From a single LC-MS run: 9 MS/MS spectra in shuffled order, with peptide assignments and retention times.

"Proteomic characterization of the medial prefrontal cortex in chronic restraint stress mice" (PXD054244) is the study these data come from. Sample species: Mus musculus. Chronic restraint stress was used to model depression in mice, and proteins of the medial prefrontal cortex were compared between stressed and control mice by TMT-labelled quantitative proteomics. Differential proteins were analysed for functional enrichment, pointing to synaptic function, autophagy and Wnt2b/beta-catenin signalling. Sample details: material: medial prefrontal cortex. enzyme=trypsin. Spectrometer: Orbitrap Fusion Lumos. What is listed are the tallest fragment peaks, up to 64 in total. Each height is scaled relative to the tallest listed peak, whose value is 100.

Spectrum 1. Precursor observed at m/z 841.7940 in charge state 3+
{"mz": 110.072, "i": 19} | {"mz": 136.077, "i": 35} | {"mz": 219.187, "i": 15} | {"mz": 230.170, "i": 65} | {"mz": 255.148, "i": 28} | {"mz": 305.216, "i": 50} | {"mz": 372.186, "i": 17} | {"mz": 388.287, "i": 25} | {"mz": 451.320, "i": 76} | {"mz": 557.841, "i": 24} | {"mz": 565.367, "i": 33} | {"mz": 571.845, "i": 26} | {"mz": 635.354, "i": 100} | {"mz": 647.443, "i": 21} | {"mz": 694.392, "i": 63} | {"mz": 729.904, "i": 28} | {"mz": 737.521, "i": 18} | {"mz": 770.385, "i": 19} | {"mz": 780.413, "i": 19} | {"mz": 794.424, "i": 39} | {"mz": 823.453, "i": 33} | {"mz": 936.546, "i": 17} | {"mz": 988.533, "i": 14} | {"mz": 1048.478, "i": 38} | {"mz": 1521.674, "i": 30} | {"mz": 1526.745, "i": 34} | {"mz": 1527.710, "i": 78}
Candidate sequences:
1. (tmtpro)-K(tmtpro)FEEMNAELEENK(tmtpro) [99%]
Peak identities: y1 at 451.320, b6++ at 694.392, intact tag at 305.216, b8++ at 794.424, y4 at 823.453, y2 at 565.367, b7++ at 729.904, b4++ at 571.845, b1 at 737.521, y5 at 936.546
Recorded at 39.7 min

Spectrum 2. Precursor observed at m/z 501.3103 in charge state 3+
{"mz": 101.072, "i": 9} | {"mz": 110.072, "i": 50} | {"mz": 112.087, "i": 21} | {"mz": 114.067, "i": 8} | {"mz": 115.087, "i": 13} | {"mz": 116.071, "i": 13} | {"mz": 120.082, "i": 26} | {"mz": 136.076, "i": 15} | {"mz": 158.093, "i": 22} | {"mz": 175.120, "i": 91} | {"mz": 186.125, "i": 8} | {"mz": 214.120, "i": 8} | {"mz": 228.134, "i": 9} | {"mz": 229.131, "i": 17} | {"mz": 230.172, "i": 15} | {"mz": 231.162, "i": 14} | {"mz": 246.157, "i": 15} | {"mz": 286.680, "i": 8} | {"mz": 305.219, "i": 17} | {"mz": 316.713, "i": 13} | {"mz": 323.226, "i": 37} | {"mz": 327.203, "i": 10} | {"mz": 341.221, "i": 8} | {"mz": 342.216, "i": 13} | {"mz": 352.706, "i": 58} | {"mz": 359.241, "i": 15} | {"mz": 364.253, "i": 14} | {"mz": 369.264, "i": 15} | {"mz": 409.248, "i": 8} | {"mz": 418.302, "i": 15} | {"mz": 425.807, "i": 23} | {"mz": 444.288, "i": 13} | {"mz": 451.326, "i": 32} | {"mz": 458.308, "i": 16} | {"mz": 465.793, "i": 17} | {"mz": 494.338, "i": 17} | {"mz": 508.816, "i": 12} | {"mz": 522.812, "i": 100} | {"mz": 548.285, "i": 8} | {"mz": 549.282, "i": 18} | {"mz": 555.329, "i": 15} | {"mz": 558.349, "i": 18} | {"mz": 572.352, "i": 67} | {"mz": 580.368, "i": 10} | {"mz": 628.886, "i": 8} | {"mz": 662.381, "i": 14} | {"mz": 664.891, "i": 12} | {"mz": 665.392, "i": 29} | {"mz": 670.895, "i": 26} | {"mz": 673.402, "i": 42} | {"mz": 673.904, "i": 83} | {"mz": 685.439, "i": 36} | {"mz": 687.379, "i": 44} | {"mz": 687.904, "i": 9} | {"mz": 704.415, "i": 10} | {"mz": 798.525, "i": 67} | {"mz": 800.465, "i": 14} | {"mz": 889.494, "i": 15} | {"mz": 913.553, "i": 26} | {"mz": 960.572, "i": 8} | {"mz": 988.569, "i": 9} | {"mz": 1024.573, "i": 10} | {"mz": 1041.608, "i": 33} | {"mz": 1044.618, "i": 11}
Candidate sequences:
1. (tmtpro)-RQDLLNVLAR [99%]
Peak identities: b6++ at 522.812, y1 at 175.120, y7 at 798.525, y5 at 572.352, b3++ at 352.706, b3-NH3 at 687.379, y6 at 685.439, y9 at 1041.608, y8 at 913.553, y1-NH3 at 158.093, Imm-R-NH3 at 112.087, b5++ at 465.793, intact tag at 305.219, y2-NH3 at 229.131, y4 at 458.308, y3 at 359.241, y5-NH3 at 555.329, y2 at 246.157, b4-NH3 at 800.465, b1++ at 231.162, y3-NH3 at 342.216, b6 at 1044.618, LNV internal at 327.203, y9-NH3 at 1024.573, Imm-Q at 101.072, LN internal at 228.134, LLN internal at 341.221, NV-CO internal at 186.125, NV internal at 214.120, y5++ at 286.680, b8++ at 628.886, b4++ at 409.248
Recorded at 37.7 min

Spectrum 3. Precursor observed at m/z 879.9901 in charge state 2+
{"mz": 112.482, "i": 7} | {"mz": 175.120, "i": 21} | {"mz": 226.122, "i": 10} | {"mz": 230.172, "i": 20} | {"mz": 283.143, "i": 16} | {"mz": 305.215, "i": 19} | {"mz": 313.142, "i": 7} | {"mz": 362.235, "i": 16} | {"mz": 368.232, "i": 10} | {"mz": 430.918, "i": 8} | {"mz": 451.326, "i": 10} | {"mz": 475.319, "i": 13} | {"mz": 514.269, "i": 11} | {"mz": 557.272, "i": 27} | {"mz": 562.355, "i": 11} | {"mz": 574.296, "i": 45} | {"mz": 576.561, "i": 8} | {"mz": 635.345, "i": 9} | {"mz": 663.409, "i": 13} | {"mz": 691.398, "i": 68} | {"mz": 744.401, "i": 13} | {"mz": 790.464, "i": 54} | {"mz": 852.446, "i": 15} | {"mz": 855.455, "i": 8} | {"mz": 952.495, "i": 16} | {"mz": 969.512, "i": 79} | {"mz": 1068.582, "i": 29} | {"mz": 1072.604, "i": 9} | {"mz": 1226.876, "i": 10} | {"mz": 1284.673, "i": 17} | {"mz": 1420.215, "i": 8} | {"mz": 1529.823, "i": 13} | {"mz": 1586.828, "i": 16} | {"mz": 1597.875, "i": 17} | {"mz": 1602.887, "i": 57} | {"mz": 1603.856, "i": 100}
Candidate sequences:
1. (tmtpro)-GLSEVPQGIPSNTR [99%]
Peak identities: y9 at 969.512, b4 at 691.398, b5 at 790.464, y5 at 574.296, y10 at 1068.582, y5-NH3 at 557.272, y1 at 175.120, intact tag at 305.215, y12 at 1284.673, b1 at 362.235, y9-NH3 at 952.495, PQG internal at 283.143, y7 at 744.401, b2 at 475.319, b3 at 562.355, b8 at 1072.604
Recorded at 33.3 min

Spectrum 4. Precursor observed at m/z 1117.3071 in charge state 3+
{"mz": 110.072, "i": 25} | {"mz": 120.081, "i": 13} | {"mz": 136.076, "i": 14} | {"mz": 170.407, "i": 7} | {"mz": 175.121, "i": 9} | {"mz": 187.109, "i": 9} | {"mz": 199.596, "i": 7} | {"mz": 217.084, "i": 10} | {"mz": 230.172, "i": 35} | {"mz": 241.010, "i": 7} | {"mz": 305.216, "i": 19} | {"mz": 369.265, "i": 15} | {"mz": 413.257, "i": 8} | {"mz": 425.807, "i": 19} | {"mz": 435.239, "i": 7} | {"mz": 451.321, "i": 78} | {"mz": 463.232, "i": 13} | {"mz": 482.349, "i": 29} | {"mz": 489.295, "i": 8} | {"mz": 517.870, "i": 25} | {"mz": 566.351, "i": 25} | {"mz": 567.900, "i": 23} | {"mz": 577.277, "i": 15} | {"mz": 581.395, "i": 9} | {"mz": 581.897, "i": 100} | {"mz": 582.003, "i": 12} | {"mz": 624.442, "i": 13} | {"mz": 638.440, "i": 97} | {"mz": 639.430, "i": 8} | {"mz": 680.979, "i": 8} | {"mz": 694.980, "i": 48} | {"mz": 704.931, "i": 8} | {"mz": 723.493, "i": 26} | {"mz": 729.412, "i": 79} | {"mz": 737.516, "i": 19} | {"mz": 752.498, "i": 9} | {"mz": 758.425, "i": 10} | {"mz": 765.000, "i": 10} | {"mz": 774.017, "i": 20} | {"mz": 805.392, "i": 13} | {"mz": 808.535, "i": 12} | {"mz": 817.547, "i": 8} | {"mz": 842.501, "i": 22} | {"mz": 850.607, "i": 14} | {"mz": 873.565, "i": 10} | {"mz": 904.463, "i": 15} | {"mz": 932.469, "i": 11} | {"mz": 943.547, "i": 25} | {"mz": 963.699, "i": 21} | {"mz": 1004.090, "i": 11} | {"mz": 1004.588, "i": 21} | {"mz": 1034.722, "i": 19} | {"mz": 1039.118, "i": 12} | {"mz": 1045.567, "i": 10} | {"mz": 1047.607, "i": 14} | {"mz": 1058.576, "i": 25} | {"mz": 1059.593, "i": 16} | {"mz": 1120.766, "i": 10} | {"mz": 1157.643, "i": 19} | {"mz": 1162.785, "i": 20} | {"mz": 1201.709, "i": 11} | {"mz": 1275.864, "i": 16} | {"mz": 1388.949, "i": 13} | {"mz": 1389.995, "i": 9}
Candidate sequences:
1. (tmtpro)-K(tmtpro)LLAQLLGTSEEDSVVDTIYDK(tmtpro) [99%]
Peak identities: b5++ at 581.897, b6++ at 638.440, y3 at 729.412, y1 at 451.321, b7++ at 694.980, b3++ at 482.349, b8++ at 723.493, b4++ at 517.870, y2 at 566.351, y5 at 943.547, y6 at 1058.576, y4 at 842.501, b13++ isotope at 1004.588, b3 at 963.699, b9++ at 774.017, b5 at 1162.785, b1 at 737.516, b2++ at 425.807, intact tag at 305.216, b4 at 1034.722, y7 at 1157.643, b6 at 1275.864, b1++ at 369.265, b2 at 850.607, b14++ at 1047.607, Imm-Y at 136.076, b7 at 1388.949, b10-H2O++ at 808.535, b13++ at 1004.090, SE internal at 217.084, SV internal at 187.109
Recorded at 58.8 min

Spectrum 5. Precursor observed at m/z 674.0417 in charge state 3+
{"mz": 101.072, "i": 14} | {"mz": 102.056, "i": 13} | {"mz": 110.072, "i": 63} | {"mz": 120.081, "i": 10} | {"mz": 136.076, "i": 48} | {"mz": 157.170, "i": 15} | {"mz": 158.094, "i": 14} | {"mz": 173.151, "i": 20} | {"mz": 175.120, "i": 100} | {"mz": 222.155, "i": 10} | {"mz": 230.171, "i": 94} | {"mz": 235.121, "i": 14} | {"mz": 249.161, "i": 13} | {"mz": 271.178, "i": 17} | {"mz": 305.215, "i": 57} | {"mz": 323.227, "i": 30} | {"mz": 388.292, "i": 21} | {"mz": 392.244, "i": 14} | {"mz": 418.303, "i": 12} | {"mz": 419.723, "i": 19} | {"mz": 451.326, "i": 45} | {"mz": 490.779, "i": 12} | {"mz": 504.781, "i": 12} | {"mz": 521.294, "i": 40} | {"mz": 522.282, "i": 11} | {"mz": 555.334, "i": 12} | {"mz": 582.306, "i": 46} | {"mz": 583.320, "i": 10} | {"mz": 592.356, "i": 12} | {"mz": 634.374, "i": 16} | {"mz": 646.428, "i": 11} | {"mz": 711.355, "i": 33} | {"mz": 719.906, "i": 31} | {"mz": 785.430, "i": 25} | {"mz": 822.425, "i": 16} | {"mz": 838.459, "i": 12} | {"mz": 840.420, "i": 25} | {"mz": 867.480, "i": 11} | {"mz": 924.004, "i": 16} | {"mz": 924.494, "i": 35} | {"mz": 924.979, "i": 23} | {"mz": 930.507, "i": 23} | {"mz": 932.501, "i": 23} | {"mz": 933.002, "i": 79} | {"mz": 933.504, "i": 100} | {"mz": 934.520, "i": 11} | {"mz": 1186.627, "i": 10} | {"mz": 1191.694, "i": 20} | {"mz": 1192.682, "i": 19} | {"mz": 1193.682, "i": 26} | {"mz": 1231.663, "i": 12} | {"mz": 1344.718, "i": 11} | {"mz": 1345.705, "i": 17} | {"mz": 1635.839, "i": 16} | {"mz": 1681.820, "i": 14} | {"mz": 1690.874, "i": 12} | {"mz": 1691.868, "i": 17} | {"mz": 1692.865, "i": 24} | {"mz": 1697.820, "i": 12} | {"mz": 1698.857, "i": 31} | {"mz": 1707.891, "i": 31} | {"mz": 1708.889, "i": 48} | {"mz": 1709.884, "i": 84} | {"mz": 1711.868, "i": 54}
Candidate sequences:
1. (tmtpro)-SEINK(tmtpro)EEMYIR [99%]
Peak identities: y1 at 175.120, intact tag at 305.215, Imm-Y at 136.076, y4 at 582.306, b2 at 521.294, y5 at 711.355, b7++ at 719.906, b8++ at 785.430, y2-NH3 at 271.178, b3 at 634.374, y1-NH3 at 158.094, b1 at 392.244, Imm-E at 102.056
Recorded at 33.0 min

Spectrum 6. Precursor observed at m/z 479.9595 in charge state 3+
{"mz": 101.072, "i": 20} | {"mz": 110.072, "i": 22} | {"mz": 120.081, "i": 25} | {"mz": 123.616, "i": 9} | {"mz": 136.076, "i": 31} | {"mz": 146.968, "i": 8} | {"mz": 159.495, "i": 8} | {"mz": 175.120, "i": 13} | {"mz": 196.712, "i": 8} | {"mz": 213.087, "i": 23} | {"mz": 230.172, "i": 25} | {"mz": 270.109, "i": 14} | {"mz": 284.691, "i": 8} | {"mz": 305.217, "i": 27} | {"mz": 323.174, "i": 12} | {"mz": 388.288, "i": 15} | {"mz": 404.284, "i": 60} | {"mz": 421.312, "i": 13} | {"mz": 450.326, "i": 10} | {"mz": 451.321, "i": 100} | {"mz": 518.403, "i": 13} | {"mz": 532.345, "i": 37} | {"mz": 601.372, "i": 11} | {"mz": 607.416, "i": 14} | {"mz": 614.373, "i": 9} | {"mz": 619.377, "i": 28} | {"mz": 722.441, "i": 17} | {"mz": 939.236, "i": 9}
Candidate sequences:
1. (tmtpro)-VQSPDGVK(tmtpro) [99%]
Peak identities: y1 at 451.321, b1 at 404.284, b2 at 532.345, b3 at 619.377, intact tag at 305.217, PD internal at 213.087, Imm-Q at 101.072, y4 at 722.441, PDG internal at 270.109, y3 at 607.416, b3-H2O at 601.372
Recorded at 25.8 min

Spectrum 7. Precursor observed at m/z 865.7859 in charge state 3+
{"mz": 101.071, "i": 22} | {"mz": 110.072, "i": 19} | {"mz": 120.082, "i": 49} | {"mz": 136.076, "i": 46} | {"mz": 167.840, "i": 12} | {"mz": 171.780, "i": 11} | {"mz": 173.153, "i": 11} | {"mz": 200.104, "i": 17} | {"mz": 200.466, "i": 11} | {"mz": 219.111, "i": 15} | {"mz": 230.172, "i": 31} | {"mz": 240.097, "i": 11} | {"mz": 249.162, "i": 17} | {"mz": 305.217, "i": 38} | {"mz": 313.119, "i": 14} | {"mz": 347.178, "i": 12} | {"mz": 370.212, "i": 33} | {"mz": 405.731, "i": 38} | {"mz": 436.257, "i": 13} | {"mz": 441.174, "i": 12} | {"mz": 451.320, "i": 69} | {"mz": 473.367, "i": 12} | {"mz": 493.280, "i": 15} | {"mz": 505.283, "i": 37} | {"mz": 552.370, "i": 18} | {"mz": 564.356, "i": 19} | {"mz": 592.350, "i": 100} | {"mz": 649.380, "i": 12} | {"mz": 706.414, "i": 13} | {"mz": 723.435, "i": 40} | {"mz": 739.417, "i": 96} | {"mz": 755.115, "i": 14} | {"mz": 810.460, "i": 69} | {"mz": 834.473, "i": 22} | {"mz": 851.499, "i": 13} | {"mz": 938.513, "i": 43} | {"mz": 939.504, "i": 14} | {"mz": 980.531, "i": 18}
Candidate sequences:
1. (tmtpro)-MGVFAQADGSAYIEQGNTK(tmtpro) [99%]
Peak identities: b3 at 592.350, b4 at 739.417, y1 at 451.320, b5 at 810.460, Imm-F at 120.082, Imm-Y at 136.076, b6 at 938.513, y4 at 723.435, intact tag at 305.217, y5-NH3 at 834.473, Imm-Q at 101.071, a3 at 564.356, y6 at 980.531, y2 at 552.370, AQ internal at 200.104, b2 at 493.280, b1 at 436.257, y4-NH3 at 706.414, y5 at 851.499, y3-NH3 at 649.380
Recorded at 44.2 min

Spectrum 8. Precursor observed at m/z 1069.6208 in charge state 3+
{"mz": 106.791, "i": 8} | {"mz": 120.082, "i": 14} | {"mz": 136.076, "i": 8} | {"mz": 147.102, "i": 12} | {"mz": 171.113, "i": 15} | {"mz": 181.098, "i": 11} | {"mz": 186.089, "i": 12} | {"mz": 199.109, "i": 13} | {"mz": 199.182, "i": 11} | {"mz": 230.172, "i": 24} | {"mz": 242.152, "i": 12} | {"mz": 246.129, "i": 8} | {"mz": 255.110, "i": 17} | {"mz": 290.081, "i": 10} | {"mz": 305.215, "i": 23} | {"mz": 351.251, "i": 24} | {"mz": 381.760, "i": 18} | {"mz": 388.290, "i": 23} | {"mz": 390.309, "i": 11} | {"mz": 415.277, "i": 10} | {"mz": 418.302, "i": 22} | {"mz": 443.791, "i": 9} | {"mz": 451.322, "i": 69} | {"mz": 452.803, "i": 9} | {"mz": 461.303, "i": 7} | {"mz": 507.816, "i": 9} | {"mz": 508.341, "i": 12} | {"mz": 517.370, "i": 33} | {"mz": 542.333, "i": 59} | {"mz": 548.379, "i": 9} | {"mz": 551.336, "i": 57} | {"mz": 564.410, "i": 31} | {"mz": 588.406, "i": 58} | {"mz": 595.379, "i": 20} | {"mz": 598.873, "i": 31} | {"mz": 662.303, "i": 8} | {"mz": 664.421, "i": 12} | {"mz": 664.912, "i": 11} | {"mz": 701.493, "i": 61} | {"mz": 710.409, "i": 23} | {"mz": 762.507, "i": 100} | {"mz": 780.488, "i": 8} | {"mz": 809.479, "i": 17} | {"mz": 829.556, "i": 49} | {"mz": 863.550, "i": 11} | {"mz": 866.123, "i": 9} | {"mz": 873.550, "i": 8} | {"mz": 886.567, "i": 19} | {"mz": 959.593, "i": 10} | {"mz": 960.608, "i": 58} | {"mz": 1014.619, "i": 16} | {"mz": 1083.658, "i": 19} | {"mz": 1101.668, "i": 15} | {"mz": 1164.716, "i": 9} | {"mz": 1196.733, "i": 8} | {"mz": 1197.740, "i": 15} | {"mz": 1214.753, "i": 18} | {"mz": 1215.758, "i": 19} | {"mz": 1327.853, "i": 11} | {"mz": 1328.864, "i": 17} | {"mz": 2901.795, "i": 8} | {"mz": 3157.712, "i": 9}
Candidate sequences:
1. (tmtpro)-LVALQGQSLILEC(cam)IAEGFPTPTIK(tmtpro) [99%]
Peak identities: y4 at 762.507, y1 at 451.322, b4 at 701.493, b3 at 588.406, y6 at 960.608, b5 at 829.556, b2 at 517.370, y2 at 564.410, intact tag at 305.215, b1 at 418.302, b8-H2O at 1083.658, b6 at 886.567, b9 isotope at 1215.758, y4++ at 381.760, b9 at 1214.753, b10 isotope at 1328.864, b7 at 1014.619, b9-NH3 at 1197.740, b8 at 1101.668, VA internal at 171.113, Imm-F at 120.082, PT internal at 199.109, QG internal at 186.089, LQ internal at 242.152, a1 at 390.309, b10 at 1327.853, y5 at 863.550, PT-H2O internal at 181.098, EC(cam) internal at 290.081, y8 at 1164.716, b9-H2O at 1196.733
Recorded at 60.2 min

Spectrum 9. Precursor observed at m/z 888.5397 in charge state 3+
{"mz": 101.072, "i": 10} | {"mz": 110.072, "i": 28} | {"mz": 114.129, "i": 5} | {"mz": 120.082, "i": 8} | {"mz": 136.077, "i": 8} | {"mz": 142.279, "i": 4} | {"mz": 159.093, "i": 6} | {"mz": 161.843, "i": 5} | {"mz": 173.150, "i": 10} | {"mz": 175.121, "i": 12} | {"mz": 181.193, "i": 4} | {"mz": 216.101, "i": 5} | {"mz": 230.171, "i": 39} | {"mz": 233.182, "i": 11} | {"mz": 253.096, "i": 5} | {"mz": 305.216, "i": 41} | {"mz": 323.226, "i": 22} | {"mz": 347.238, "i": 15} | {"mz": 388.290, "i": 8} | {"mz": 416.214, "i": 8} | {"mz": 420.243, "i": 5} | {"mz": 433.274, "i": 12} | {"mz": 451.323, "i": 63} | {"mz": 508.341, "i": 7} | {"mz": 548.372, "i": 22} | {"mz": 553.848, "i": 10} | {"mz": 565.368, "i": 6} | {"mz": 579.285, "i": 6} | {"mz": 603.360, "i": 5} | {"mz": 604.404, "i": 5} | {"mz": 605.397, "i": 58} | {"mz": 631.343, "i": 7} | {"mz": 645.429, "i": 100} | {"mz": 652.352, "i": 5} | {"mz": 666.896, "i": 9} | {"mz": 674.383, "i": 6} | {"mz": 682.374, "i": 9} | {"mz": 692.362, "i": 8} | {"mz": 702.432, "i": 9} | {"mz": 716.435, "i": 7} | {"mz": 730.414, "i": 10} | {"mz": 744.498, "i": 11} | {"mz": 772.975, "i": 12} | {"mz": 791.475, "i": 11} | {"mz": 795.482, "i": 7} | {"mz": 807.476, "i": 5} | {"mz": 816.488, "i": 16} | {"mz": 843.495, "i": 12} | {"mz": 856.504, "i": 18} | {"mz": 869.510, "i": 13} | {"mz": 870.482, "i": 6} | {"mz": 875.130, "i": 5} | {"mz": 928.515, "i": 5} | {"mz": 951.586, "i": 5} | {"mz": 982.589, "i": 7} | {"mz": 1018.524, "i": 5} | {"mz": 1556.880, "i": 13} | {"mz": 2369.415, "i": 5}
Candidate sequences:
1. (tmtpro)-QGPSK(tmtpro)PEVLSIQWPGK(tmtpro) [90%]
Peak identities: y1 at 451.323, y3 at 605.397, intact tag at 305.216, b10++ at 816.488, PSK(tmtpro)PE internal at 843.495, b1 at 433.274, b9++ at 772.975, y4 at 791.475, Imm-Q at 101.072, b5++ at 553.848, b7++ at 666.896, y2 at 508.341, b8++ at 716.435, Imm-W at 159.093, b4 at 674.383, b10-H2O++ at 807.476
Recorded at 44.1 min